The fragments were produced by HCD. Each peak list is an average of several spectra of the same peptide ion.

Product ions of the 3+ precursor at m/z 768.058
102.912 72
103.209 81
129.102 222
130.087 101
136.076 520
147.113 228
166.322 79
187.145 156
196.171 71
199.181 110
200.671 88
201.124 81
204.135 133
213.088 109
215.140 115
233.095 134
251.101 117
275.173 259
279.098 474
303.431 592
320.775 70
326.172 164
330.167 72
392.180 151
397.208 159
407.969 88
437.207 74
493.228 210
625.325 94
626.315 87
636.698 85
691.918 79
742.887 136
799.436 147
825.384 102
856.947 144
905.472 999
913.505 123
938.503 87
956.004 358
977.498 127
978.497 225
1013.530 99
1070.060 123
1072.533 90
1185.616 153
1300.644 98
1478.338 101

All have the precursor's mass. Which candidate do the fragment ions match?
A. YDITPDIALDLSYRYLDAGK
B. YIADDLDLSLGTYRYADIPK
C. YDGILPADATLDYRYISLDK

Final answer: A, YDITPDIALDLSYRYLDAGK.

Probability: 99%
Labelled peaks:
  129.102 y1-18
  130.087 y1-17
  136.076 Y immonium
  147.113 y1
  187.145 int. IT-28
  201.124 int. LS
  204.135 y2
  213.088 int. PD
  215.140 int. IT
  251.101 a2
  275.173 y3
  279.098 b2
  326.172 int. PDI
  330.167 int. DIT
  392.180 b3
  397.208 int. PDIA
  493.228 b4
  625.325 int. PDIALD
  742.887 y13^2
  799.436 y14^2
  856.947 y15^2
  905.472 y16^2
  956.004 y17^2
  1070.060 y19^2
  1072.533 y9
  1185.616 y10
  1300.644 y11